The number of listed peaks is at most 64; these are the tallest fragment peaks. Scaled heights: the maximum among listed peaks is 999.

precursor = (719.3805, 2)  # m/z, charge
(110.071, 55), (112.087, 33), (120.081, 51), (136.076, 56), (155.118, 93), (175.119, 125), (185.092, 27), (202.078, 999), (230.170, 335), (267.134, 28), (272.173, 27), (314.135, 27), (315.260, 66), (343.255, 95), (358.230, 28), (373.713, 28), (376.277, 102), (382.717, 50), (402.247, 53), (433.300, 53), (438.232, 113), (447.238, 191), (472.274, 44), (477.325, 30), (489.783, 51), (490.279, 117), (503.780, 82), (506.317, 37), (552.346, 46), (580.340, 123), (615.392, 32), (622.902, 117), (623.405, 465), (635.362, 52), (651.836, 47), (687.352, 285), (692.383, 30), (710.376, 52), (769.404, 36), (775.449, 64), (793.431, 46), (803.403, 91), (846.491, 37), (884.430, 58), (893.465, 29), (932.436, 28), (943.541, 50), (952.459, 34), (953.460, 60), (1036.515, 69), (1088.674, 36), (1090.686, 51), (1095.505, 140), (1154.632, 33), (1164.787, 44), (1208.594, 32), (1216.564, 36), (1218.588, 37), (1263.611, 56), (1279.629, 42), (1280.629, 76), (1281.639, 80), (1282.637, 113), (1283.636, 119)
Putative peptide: (tmt)-IYEGTNEINR
How sure: secure, 99%
Other candidates: none found
Elemental formula: C59[13C]4H101N16[15N]O21 | Intensity explained: 23% | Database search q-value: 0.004
Fragment assignments:
mz,ion
175.119,y1
402.247,y3
803.403,y7
932.436,y8
1095.505,y9
343.255,b1
506.317,b2
635.362,b3
692.383,b4
793.431,b5
1036.515,b7
315.260,a1
710.376,parent-H2O^2+
112.087,R-NH3 immonium
136.076,Y immonium
230.170,tag ion

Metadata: This one is from Chryseobacterium sp. P567. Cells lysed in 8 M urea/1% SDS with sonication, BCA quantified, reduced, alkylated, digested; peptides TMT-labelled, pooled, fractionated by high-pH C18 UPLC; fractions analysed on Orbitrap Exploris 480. The sample: strain: WX1; material: cells; time: 24 h; medium: doxycycline degradation medium. Digest: trypsin. How were the spectra acquired? On Orbitrap Exploris 480, using HCD.